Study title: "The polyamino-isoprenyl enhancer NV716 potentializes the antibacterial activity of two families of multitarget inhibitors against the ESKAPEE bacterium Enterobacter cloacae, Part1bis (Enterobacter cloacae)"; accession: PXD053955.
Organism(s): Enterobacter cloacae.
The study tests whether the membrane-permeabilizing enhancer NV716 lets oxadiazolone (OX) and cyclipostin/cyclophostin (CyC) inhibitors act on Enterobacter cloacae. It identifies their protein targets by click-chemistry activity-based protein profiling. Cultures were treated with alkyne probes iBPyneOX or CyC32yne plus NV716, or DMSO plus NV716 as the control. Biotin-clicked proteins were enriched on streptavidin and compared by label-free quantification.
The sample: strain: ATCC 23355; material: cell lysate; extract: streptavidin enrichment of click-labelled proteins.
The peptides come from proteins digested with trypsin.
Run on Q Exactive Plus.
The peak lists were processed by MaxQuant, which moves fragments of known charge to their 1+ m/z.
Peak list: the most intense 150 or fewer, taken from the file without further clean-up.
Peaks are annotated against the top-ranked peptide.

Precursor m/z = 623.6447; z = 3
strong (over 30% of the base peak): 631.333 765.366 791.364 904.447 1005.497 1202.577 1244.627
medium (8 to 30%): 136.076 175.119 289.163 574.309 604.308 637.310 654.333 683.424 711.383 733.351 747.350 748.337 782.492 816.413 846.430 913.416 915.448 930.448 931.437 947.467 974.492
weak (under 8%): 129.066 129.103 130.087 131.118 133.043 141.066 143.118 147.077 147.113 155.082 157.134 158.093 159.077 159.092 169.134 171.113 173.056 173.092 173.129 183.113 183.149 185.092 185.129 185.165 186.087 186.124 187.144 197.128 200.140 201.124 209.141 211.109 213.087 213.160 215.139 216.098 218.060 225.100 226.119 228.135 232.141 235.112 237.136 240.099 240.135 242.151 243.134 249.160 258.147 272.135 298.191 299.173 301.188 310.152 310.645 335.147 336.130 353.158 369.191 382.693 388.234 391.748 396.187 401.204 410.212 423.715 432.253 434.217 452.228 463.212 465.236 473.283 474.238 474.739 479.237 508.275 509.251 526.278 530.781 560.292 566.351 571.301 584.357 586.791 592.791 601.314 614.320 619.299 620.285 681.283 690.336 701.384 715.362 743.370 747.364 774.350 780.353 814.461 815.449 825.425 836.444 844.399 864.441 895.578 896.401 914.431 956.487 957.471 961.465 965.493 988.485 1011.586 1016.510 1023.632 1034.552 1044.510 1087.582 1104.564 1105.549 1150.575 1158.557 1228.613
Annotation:
  133.043 imm. C(cam)
  158.093 y1-NH3
  159.092 imm. W
  173.129 internal VT-CO
  175.119 y1
  183.113 internal VT-H2O
  186.087 internal GQ
  187.144 internal TL-CO
  197.128 internal TL-H2O
  200.140 internal QV-CO
  201.124 internal VT
  209.141 internal HV-CO
  215.139 internal TL
  216.098 b2
  218.060 internal C[Carbamidomethyl]G
  225.100 internal SH
  228.135 internal QV
  237.136 internal HV
  272.135 y2-NH3
  289.163 y2
  310.152 b6-H2O^2
  310.645 b6-NH3^2
  335.147 b3-H2O
  336.130 b3-NH3
  353.158 b3
  388.234 y3
  396.187 y6^2
  423.715 b8-H2O^2
  434.217 b4-H2O
  452.228 b4
  474.238 b9-H2O^2
  474.739 b9-H2O^2 13C
  509.251 b5
  530.781 b10-H2O^2
  574.309 y4
  619.299 b6-H2O
  620.285 b6-NH3
  631.333 y5
  637.310 b6
  747.350 b7-H2O
  748.337 b7-NH3
  765.366 b7
  774.350 y6-NH3
  791.364 y6
  836.444 a8
  846.430 b8-H2O
  864.441 b8
  904.447 y7
  947.467 b9-H2O
  965.493 b9
  988.485 y8-NH3
  1005.497 y8
  1104.564 y9
  1105.549 y9 13C
Leading candidate: QSHVGQQVTLC[Carbamidomethyl]GWVNR
Estimated confidence: confident
Next best: nothing close
Chemical formula: C79H125N27O24S | Theoretical neutral mass: 1867.9111 Da | Precursor mass error: +0.6 ppm | Bonds covered: 14 of 15 | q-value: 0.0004 | Neutral mass: 1867.912 Da